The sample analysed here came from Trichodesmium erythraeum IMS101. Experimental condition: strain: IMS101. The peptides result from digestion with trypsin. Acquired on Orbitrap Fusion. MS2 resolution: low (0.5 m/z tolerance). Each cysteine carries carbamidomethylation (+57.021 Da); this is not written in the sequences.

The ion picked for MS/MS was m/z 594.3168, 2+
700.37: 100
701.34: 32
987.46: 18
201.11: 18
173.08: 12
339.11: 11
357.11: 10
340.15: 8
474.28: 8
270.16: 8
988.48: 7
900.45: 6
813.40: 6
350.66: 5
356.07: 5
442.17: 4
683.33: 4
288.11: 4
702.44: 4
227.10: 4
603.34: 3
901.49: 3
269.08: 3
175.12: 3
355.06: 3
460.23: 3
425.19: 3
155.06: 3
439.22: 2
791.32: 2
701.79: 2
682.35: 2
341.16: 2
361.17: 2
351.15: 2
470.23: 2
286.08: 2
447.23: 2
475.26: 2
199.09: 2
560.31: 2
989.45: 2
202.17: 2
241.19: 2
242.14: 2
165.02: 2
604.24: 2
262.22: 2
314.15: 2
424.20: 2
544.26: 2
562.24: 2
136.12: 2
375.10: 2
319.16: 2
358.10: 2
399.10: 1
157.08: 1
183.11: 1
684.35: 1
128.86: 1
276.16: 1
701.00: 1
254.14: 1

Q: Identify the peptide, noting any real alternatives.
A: {"AESSIPEIVSR": "99%"}

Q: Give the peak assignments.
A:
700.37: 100 [y(6)+]
701.34: 32 [?]
987.46: 18 [y(9)+]
201.11: 18 [b(2)+]
173.08: 12 [a(2)+]
339.11: 11 [?]
357.11: 10 [b(4)-H2O+]
340.15: 8 [?]
474.28: 8 [y(4)+]
270.16: 8 [b(3)-H2O+]
988.48: 7 [y(9)+ isotope]
900.45: 6 [y(8)+]
813.40: 6 [y(7)+]
350.66: 5 [y(6)++]
356.07: 5 [?]
442.17: 4 [?]
683.33: 4 [y(6)-NH3+]
288.11: 4 [b(3)+]
702.44: 4 [?]
227.10: 4 [?]
603.34: 3 [y(5)+]
901.49: 3 [y(8)+ isotope]
269.08: 3 [?]
175.12: 3 [y(1)+]
355.06: 3 [?]
460.23: 3 [a(5)+]
425.19: 3 [?]
155.06: 3 [?]
439.22: 2 [?]
791.32: 2 [?]
701.79: 2 [?]
682.35: 2 [y(6)-H2O+]
341.16: 2 [?]
361.17: 2 [y(3)+]
351.15: 2 [?]
470.23: 2 [b(5)-H2O+]
286.08: 2 [?]
447.23: 2 [?]
475.26: 2 [y(4)+ isotope]
199.09: 2 [?]
560.31: 2 [?]
989.45: 2 [?]
202.17: 2 [?]
241.19: 2 [?]
242.14: 2 [?]
165.02: 2 [?]
604.24: 2 [y(5)+ isotope]
262.22: 2 [?]
314.15: 2 [?]
424.20: 2 [?]
544.26: 2 [?]
562.24: 2 [?]
136.12: 2 [?]
375.10: 2 [?]
319.16: 2 [?]
358.10: 2 [b(4)-H2O+ isotope]
399.10: 1 [?]
157.08: 1 [?]
183.11: 1 [?]
684.35: 1 [y(6)-NH3+ isotope]
128.86: 1 [?]
276.16: 1 [?]
701.00: 1 [?]
254.14: 1 [?]

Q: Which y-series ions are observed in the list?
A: y1, y3, y4, y5, y6, y7, y8 and y9.